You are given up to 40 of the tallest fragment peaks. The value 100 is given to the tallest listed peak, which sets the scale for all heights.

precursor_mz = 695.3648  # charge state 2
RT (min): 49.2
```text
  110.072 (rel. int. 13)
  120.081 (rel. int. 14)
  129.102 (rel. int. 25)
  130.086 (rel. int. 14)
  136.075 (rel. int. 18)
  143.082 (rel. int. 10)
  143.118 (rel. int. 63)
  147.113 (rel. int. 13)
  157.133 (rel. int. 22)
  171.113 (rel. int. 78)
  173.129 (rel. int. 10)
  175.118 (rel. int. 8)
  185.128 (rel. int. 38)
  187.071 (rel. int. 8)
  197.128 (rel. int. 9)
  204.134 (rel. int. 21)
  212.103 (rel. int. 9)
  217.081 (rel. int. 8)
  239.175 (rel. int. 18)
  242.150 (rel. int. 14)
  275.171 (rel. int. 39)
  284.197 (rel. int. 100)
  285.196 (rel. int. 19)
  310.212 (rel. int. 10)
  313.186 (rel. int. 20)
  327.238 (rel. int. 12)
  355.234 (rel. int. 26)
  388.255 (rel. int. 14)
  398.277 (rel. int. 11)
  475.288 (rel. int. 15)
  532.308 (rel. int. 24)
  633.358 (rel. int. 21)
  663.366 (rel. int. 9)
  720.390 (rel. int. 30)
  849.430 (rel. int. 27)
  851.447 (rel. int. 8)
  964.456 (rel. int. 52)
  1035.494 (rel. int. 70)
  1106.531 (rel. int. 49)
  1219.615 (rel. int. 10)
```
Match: unassigned

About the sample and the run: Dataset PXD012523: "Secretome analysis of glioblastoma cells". Organism of origin: Homo sapiens. The study asks which proteins glioblastoma cells secrete under hypoxia in a PERK-dependent way. Conditioned serum-free media from LN308 cells were collected after 72 h under hypoxia or normoxia, with or without the PERK inhibitor GSK2606414, and analysed by label-free shotgun proteomics. Conditions of this sample: strain: LN308 glioblastoma cell line; material: conditioned medium (secretome); medium: serum-free DMEM; extract: ethanol-precipitated proteins, tryptic digest. The proteins had been digested by trypsin. Spectra were acquired by HCD fragmentation; the instrument was Q Exactive.